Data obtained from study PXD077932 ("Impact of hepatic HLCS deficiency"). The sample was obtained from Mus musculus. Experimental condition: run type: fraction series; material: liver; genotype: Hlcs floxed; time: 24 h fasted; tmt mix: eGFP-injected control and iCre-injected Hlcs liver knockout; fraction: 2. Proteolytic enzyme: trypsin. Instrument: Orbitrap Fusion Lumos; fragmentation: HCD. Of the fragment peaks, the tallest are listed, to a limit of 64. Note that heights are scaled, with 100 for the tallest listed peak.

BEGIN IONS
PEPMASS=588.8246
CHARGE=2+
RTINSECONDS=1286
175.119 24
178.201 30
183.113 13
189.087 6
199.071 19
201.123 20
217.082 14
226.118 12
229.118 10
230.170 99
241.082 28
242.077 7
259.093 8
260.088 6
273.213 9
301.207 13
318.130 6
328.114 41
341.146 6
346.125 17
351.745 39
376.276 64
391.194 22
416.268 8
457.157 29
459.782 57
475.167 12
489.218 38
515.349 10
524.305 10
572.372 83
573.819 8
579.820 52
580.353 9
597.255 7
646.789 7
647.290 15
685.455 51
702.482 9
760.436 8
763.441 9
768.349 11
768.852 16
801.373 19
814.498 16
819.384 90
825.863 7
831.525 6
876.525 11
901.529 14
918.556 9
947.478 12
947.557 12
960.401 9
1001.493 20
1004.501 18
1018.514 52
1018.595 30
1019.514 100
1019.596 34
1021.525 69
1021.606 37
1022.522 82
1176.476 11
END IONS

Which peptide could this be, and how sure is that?
  [Acetyl]-SESELGRK[TMT6plex] 0.99

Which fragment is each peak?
{"230.170": "cleaved tag", "241.082": "b2-H2O", "259.093": "b2", "318.130": "a3", "328.114": "b3-H2O", "346.125": "b3", "351.745": "y4(2+)", "376.276": "y1", "416.268": "y5(2+)", "457.157": "b4-H2O", "459.782": "y6(2+)", "475.167": "b4", "515.349": "y2-NH3", "524.305": "y7(2+)", "572.372": "y3-NH3", "579.820": "p-H2O(2+)", "685.455": "y4-NH3", "702.482": "y4", "801.373": "b7", "814.498": "y5-NH3", "831.525": "y5", "901.529": "y6-NH3", "918.556": "y6"}

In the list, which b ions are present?
b2, b3, b4 and b7.

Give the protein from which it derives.
MICOS complex subunit Mic10 (Micos10, Q7TNS2), residues 2 to 9.

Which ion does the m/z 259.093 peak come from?
Identity of m/z 259.093: b2 - the first 2 residues (SE), charge 1+.

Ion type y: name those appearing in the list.
y1, y4, y5, y6 and y7.